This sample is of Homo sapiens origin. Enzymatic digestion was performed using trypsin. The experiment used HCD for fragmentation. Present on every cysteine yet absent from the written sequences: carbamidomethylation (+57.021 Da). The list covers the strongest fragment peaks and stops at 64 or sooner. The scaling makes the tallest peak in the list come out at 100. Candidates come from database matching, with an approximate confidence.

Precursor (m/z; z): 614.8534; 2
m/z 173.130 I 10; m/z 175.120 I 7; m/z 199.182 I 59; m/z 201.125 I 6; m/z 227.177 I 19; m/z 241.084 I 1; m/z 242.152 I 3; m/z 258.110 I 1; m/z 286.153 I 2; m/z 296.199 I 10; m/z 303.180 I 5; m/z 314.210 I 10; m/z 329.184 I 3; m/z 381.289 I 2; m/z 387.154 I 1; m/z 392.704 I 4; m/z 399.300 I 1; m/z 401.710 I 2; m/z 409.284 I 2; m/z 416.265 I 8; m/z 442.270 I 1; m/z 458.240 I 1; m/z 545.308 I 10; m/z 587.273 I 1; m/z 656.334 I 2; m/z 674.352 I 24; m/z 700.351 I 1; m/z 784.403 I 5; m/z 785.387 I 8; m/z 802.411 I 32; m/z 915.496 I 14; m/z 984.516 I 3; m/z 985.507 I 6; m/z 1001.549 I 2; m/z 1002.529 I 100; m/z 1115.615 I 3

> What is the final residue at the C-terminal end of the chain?
It is arginine (R).

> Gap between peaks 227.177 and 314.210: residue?
The interval measures 87.033 and matches serine (S), residue mass 87.032.

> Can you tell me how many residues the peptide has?
Residues: 10.

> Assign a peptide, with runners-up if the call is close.
LISLQEQ(+0.98)LQR
Probability: 0.99

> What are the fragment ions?
173.13 is internal IS-CO, 175.12 is y1+, 199.18 is a2+, 201.13 is internal IS, 227.18 is b2+, 242.15 is internal LQ, 258.11 is internal QE, 286.15 is y2-NH3+, 296.20 is b3-H2O+, 303.18 is y2+, 314.21 is b3+, 329.18 is internal SLQ, 387.15 is internal QEQ(+0.98), 392.70 is y6-H2O++, 401.71 is y6++, 409.28 is b4-H2O+, 416.27 is y3+, 442.27 is internal ISLQ, 545.31 is y4+, 674.35 is y5+, 784.40 is y6-H2O+, 785.39 is y6-NH3+, 802.41 is y6+, 915.50 is y7+, 984.52 is y8-H2O+, 985.51 is y8-NH3+, 1002.53 is y8+, 1115.62 is y9+

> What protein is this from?
Transcription initiation factor TFIID subunit 7-like (TAF7L, Q5H9L4), residues 449 to 458.

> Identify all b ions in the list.
b2 and b3.

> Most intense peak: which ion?
The ion y8+ gives the peak at m/z 1002.529; it corresponds to the last 8 residues (SLQEQLQR), charge 1+.

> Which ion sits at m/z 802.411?
The peak at m/z 802.411 is y6+: the last 6 residues (QEQLQR), charge 1+.